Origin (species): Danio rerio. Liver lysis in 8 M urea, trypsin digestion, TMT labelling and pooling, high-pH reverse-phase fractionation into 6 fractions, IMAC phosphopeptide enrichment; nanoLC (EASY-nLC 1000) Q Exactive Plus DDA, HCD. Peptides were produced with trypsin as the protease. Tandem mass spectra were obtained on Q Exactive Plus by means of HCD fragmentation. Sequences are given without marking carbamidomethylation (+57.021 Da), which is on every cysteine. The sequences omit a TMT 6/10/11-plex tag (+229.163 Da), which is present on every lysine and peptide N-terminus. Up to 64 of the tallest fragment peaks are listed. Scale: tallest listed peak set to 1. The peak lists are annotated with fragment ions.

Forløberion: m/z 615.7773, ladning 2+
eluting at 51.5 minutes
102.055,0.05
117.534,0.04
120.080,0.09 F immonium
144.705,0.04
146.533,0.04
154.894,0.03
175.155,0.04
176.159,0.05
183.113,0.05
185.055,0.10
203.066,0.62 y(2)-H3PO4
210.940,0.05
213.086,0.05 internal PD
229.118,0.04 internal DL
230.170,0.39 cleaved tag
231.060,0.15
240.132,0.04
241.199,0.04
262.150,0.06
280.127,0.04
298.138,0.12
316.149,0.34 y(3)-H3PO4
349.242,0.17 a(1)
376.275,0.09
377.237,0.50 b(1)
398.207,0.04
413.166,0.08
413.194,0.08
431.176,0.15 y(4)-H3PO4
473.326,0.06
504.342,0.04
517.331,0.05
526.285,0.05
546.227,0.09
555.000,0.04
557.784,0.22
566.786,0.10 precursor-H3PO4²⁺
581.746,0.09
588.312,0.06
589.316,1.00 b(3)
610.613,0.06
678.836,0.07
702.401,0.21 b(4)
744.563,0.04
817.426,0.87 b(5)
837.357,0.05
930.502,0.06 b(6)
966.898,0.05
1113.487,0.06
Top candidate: FPDLDLS[+79.9663]D [0.95]
Modified residues: phosphorylation on S7
Chemical formula: C49[13C]4H81N9[15N]O21P
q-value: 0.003
Species: Danio rerio
Neutral mass: 1229.540 Da
Order not fixed by the main ion series: P2-D3, S7-D8